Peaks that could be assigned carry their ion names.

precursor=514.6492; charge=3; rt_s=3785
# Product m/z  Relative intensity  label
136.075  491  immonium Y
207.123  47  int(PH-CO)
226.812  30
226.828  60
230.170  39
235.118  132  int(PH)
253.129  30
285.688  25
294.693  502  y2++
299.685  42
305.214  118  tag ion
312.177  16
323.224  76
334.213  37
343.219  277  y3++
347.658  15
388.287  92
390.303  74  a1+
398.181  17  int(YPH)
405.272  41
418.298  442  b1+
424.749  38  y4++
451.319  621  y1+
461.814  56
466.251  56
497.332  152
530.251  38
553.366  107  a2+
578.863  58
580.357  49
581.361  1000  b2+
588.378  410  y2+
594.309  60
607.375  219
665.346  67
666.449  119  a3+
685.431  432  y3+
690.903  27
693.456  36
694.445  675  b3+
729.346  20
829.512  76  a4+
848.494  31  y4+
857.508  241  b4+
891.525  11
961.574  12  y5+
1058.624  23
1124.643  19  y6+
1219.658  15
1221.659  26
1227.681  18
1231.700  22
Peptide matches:
1. (+304.21)-LYIYPHK(+304.21) | almost certain, 99%
PTMs: a TMTpro tag on the N-terminus and a TMTpro tag on K7; Calculated mass: 1540.9263 Da; Precursor error: -0.3 ppm; Matched intensity: 80%; Bonds covered: 6 of 6; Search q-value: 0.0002; From protein: Nicotinate-nucleotide adenylyltransferase (Bd2547, Q6MK64); Measured neutral mass: 1540.926 Da

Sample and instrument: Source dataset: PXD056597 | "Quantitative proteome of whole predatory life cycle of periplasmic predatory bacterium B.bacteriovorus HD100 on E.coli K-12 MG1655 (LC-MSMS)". The sample was sourced from Bdellovibrio bacteriovorus HD100. Sample conditions: strain: HD100 and K-12 MG1655; material: cell pellet; genotype: wild type; medium: Ca/HEPES buffer. The protein sample was treated with trypsin for digestion. Instrument: Orbitrap Fusion Lumos.